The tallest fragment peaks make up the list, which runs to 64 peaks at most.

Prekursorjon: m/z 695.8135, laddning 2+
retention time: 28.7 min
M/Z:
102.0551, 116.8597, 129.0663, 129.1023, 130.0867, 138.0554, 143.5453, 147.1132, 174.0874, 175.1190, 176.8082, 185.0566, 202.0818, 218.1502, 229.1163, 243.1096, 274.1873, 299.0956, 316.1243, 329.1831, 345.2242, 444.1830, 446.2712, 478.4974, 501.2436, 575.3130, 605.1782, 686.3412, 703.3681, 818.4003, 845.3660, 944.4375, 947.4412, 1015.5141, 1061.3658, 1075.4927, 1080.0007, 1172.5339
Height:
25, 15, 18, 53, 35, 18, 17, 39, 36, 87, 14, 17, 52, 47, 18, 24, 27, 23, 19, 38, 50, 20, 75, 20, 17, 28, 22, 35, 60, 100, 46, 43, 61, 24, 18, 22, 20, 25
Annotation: 175.1190 -> y(1) +R | 274.1873 -> y(2) +V | 345.2242 -> y(3) +A | 446.2712 -> y(4) +T | 575.3130 -> y(5) +E | 703.3681 -> y(6) +Q | 818.4003 -> y(7) +D | 947.4412 -> y(8) +E | 1075.4927 -> y(9) +Q | 202.0818 -> b(2) +NS | 316.1243 -> b(3) +N | 444.1830 -> b(4) +Q | 686.3412 -> y(6)-NH3 | 185.0566 -> b(2)-NH3 | 299.0956 -> b(3)-NH3 | 174.0874 -> a(2) | 243.1096 -> internal NQ | 102.0551 -> imm(E)
Match: NSNQEDQETAVR (confidence 99%)
Calculated monoisotopic mass: 1389.6120 Da; Precursor mass error: +0.3 ppm; Cleavages seen: 10 of 11; Observed mass: 1389.612 Da

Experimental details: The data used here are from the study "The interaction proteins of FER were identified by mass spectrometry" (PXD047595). This sample is of Arabidopsis thaliana origin. Digestion enzyme: trypsin. Mass spectrometer: Q Exactive Plus. Fragmentation method: HCD.